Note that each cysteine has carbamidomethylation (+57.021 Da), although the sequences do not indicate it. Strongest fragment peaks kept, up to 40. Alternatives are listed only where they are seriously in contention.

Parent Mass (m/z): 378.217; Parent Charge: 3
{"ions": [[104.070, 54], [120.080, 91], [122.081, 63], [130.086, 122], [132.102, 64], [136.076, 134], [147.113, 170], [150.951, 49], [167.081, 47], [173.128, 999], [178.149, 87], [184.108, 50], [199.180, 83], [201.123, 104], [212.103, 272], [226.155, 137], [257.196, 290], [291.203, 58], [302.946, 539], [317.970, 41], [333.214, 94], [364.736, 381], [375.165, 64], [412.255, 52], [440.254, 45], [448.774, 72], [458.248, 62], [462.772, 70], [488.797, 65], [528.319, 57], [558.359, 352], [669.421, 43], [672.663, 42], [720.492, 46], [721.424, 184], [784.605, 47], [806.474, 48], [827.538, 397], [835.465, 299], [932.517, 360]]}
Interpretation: SLPNYPKSVK (very high)
Mods: none | Protein's organism: Homo sapiens | Neutral mass: 1131.629 Da | Stretches of unproven order: S1-L2, P6-K7, S8-V9
Fragment matches: 173.128 is a2, 932.517 is y8, 558.359 is y5, 835.465 is y7, 212.103 is PN internal, 721.424 is y6, 147.113 is y1, 226.155 is PK internal, 136.076 is immonium Y, 130.086 is y1-NH3, 201.123 is b2, 333.214 is y3, 375.165 is PNY internal, 458.248 is y8-NH3 2+, 412.255 is PKSV internal, 184.108 is PN-CO internal

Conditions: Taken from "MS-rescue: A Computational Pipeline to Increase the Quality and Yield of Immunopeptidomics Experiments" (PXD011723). The sample under study is from Homo sapiens. Detergent lysis, W6/32 anti-HLA class I immunoprecipitation, acid elution, reversed-phase prefractionation pooled into two fractions (odd/even), nano-UPLC-MS/MS on Orbitrap Fusion Lumos, unspecific cleavage, label-free. No enzymatic digestion preceded the measurement of these peptides. Source instrument: Orbitrap Fusion Lumos.